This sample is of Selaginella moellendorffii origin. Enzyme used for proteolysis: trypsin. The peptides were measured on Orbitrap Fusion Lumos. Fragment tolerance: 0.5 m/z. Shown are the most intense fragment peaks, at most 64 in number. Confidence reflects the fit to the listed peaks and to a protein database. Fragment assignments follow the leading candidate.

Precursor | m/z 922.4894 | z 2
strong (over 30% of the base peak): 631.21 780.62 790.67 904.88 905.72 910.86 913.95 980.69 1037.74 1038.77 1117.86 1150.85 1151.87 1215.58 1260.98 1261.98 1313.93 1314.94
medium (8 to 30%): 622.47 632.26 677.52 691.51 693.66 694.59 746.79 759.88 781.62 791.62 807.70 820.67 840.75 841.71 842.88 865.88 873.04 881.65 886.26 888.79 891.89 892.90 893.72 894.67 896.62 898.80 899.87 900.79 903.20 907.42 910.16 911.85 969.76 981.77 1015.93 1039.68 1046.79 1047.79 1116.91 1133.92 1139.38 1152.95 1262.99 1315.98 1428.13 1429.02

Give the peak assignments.
622.47 → y5
693.66 → y6
780.62 → y7
893.72 → y8
980.69 → y9
1037.74 → y10
1150.85 → y11
1313.93 → y12
694.59 → b6
807.70 → b7
677.52 → b6-17
790.67 → b7-17
1046.79 → b10-18
913.95 → p-18(2+)
781.62 → y7 13C
791.62 → b7-17 13C
894.67 → y8 13C
981.77 → y9 13C
1038.77 → y10 13C

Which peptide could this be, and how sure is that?
VGNFLYLGSLSANYIGR
Est. probability: 99%
Other possibilities: nothing close